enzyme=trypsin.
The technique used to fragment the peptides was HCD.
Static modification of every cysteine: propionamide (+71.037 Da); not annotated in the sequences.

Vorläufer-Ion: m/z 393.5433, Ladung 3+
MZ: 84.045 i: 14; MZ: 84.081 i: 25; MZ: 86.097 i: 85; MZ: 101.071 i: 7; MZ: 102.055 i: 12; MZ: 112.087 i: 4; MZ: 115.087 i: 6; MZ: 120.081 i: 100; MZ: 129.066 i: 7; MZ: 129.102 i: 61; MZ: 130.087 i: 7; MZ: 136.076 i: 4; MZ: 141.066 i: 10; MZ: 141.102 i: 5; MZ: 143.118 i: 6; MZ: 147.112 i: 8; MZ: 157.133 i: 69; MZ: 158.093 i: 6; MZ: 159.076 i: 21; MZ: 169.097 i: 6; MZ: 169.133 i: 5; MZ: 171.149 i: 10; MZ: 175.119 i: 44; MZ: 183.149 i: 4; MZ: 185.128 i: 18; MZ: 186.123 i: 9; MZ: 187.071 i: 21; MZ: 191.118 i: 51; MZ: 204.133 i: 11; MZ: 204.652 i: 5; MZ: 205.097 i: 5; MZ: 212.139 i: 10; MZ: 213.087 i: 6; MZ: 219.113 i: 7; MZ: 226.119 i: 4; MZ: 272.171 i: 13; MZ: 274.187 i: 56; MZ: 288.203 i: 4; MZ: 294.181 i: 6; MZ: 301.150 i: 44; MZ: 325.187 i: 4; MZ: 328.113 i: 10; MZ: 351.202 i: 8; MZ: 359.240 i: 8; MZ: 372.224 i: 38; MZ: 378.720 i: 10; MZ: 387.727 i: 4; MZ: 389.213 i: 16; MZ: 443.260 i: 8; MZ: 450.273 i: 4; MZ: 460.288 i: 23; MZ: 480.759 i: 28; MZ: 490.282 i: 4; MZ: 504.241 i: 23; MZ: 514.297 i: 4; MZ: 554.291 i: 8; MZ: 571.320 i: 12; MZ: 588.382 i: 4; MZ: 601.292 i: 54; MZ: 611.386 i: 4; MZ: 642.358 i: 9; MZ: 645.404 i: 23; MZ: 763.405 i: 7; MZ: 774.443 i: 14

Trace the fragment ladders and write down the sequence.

Charge 3+ and m/z 393.5433 put the neutral mass of the precursor at 1177.608 Da.

The y ladder begins at 19.018 (water plus a proton) and is read from the C-terminus:
y1 175.119: +156.101 = R
y2 288.203: +113.084 = L/I
y3 359.240: +71.037 = A
y4 460.288: +101.048 = T
y5 588.382: +128.094 = K
y6 645.404: +57.022 = G
y7 774.443: +129.039 = E
Mass difference, last y ion to MH+: 404.17 = an unresolved gap

Result: [404.17]EGKTALR, incomplete where a mass is shown. Read L as L or I.

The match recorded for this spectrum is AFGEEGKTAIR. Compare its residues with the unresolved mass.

404.17 Da is AFGE, whose residues add up to 404.170.
Peptide mass: 1177.609 Da (calculated).

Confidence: 0.99
Fragment annotation: [(175.119, "y1"), (288.203, "y2"), (359.240, "y3"), (460.288, "y4"), (588.382, "y5"), (645.404, "y6"), (774.443, "y7"), (387.727, "y7²⁺"), (480.759, "y9²⁺"), (554.291, "y10²⁺"), (219.113, "b2"), (158.093, "y1-NH3"), (443.260, "y4-NH3"), (378.720, "y7-H2O²⁺"), (191.118, "a2"), (84.045, "immonium E-H2O"), (84.081, "immonium K-NH3"), (86.097, "immonium L/I"), (102.055, "immonium E"), (112.087, "immonium R-NH3"), (120.081, "immonium F")]